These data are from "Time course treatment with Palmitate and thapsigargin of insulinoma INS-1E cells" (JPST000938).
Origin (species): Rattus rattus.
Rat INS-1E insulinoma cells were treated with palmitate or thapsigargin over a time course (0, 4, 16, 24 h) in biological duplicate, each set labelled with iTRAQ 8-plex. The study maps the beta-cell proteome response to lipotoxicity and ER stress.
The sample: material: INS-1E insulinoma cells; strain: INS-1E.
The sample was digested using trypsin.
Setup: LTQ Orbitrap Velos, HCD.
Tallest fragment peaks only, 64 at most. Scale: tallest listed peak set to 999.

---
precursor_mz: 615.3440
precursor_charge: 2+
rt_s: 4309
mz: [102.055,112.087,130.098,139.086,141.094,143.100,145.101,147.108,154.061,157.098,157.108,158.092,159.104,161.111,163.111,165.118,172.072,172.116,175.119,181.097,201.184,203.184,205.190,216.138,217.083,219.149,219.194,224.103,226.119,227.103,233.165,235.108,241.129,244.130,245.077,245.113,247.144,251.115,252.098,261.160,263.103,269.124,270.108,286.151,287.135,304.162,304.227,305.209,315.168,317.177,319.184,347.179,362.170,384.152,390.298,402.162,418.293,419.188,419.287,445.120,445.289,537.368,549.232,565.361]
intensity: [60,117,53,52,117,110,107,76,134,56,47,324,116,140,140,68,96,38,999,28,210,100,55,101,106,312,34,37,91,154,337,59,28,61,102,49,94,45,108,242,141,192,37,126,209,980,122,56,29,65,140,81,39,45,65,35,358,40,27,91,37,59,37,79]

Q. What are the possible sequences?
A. (+304.21)-LFVFDER (prob. 98%)

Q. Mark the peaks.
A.
mz,ion
102.055,imm E
112.087,imm R-NH3
157.108,y1-H2O
158.092,y1-NH3
175.119,y1
286.151,y2-H2O
287.135,y2-NH3
304.162,y2
305.209,cleaved tag
362.170,int. VFD
390.298,a1
402.162,y3-NH3
418.293,b1
419.188,y3
537.368,a2
549.232,y4-NH3
565.361,b2

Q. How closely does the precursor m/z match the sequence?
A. Theoretical m/z 615.3452; mass error -2.0 ppm.

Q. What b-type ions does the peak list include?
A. b1 and b2.

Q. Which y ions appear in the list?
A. y1, y2 and y3.

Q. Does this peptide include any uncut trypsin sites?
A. There are none.